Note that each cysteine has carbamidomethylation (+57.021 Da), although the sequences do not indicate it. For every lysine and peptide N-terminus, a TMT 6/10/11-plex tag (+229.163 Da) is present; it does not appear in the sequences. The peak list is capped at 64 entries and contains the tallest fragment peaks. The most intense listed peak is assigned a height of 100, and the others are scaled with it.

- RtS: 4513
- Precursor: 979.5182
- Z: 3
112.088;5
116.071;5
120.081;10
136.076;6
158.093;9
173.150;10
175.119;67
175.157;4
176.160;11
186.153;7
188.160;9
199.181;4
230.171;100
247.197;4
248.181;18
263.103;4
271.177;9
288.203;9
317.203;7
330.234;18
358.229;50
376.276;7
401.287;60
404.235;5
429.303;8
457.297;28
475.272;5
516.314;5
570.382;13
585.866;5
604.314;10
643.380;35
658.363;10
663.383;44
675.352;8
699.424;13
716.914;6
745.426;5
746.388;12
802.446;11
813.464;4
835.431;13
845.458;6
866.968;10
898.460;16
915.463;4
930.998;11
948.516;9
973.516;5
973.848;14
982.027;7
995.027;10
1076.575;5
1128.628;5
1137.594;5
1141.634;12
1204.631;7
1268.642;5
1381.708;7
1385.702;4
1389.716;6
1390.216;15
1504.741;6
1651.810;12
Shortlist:
  QVLENKDFGNEQQLGDFDLLR (0.99)
Modifications: only the fixed ones | Molecular formula: C124[13C]8H208N32[15N]2O41 | Mass error: -4.0 ppm | Observed mass: 2935.533 Da | Order taken from the database: G15-D16
Peaks accounted for: 112.09 (imm(R-NH3)) | 120.08 (imm(F)) | 158.09 (y1-NH3) | 175.12 (y1) | 230.17 (intact tag) | 263.10 (int DF) | 271.18 (y2-NH3) | 288.20 (y2) | 330.23 (a1) | 358.23 (b1) | 401.29 (y3) | 429.30 (a2) | 457.30 (b2) | 516.31 (y4) | 570.38 (b3) | 585.87 (b6²⁺) | 643.38 (b7²⁺) | 663.38 (y5) | 699.42 (b4) | 716.91 (b8²⁺) | 745.43 (b9²⁺) | 802.45 (b10²⁺) | 813.46 (b5) | 835.43 (y7) | 866.97 (b11²⁺) | 931.00 (b12²⁺) | 948.52 (y8) | 973.52 (precursor-H2O³⁺) | 973.85 (precursor-NH3³⁺) | 995.03 (b13²⁺) | 1076.58 (y9) | 1137.59 (b16²⁺) | 1204.63 (y10) | 1268.64 (b18²⁺) | 1504.74 (y13) | 1651.81 (y14)
Probable second peptide in the scan: SSAEAAVEGYKEDLLQEGAQNLR/3 at m/z 979.52, with 404.24 (b2) | 475.27 (b3) | 604.31 (b4) | 658.36 (y6) | 675.35 (b5) | 746.39 (b6) | 845.46 (b7) | 915.46 (y8) | 1141.63 (y10) | 1385.70 (y12)

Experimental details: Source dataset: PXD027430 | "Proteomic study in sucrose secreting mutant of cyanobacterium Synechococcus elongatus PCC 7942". The sample was sourced from Synechococcus elongatus PCC 7942 = FACHB-805. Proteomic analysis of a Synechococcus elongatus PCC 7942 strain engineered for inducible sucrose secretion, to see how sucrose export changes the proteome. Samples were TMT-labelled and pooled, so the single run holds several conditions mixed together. Recorded for this sample: strain: PCC 7942. Proteins were subjected to digestion with trypsin. Measurements were performed with Q Exactive HF as the instrument.